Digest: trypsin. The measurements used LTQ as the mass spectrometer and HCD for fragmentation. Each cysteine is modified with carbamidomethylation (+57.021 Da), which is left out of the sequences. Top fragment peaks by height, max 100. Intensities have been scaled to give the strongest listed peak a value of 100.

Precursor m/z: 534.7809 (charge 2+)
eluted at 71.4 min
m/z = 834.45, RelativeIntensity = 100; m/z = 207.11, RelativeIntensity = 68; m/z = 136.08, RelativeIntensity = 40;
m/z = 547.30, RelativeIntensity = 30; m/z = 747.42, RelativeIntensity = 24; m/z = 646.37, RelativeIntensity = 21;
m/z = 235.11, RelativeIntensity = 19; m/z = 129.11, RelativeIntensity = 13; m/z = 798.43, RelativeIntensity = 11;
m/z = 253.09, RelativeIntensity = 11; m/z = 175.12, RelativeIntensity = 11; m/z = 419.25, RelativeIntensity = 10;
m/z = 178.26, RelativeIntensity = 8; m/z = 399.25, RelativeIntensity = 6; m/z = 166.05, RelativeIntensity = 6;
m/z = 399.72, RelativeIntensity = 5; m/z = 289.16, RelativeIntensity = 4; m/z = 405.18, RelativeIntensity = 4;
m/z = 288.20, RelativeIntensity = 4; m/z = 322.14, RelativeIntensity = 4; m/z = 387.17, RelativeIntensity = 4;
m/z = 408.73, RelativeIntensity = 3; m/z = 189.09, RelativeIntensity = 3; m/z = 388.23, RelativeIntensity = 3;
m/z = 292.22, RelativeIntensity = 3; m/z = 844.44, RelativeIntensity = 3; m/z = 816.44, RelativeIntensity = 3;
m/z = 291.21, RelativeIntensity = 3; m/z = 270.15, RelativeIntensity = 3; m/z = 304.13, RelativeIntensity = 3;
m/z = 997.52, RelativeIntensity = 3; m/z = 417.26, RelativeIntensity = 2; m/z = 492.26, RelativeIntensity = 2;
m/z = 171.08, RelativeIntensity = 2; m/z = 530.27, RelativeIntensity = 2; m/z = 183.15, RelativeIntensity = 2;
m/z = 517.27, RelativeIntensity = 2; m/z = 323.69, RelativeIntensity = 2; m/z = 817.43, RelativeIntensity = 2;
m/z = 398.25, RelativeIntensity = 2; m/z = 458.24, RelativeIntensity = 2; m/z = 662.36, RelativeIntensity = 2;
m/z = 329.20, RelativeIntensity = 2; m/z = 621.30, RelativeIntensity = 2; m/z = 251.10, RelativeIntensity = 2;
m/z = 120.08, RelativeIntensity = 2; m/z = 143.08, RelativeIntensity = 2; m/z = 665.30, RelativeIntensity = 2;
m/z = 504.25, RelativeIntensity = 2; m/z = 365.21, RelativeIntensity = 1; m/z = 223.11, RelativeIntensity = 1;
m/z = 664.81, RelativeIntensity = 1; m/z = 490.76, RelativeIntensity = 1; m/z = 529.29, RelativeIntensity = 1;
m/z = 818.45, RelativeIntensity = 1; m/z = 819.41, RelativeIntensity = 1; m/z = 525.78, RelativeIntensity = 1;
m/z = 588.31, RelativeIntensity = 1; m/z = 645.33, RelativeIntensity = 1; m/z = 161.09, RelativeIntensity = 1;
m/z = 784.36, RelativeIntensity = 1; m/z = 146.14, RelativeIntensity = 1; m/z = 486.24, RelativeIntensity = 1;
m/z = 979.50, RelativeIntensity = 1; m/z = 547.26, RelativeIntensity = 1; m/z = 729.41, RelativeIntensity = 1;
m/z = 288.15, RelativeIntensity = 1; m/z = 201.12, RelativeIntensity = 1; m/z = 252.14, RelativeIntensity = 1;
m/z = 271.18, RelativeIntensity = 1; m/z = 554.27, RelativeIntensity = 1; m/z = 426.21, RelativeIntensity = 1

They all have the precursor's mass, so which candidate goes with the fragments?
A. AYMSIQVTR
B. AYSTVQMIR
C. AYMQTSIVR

B. Series b and y, matched ions: 4 for A, 11 for B and 4 for C.

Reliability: confident
Assignments: y7 834.45; a2 207.11; imm. Y 136.08; y4 547.30; y6 747.42; y5 646.37; b2 235.11; y1 175.12; y3 419.25; b4-H2O 405.18; y2 288.20; b3 322.14; y7-H2O++ 408.73; int. ST 189.09; y7-H2O 816.44; int. STV-H2O 270.15; b3-H2O 304.13; y8 997.52; int. ST-H2O 171.08; y4-NH3 530.27; y5++ 323.69; y7-NH3 817.43; int. YS 251.10; b5-H2O 504.25; y6-H2O++ 365.21; int. YS-CO 223.11; y4-H2O 529.29; p-H2O++ 525.78; int. ST-CO 161.09; y8-H2O 979.50; y6-H2O 729.41; int. STV 288.15; int. TV 201.12; y2-NH3 271.18